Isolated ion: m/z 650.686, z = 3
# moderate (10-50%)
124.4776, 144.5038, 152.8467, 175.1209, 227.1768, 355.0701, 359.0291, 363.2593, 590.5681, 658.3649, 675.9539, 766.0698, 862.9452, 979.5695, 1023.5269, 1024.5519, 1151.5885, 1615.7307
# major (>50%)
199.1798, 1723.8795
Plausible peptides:
#1 LLTATDALQEHVNQQIR [probable]
Elemental formula: C83H140N26O28
Intensity explained: 49%
Bonds covered: 5 of 16
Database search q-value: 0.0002
Neutral mass: 1949.036 Da
Peak labels:
y1 175.1209
y5 658.3649
y8 1023.5269
y9 1151.5885
y15 1723.8795
b2 227.1768
a2 199.1798

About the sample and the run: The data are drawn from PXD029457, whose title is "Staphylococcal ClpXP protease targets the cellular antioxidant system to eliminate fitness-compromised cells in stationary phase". The analysed material came from Staphylococcus aureus. The digesting enzyme was trypsin. Spectra from Orbitrap Fusion Lumos.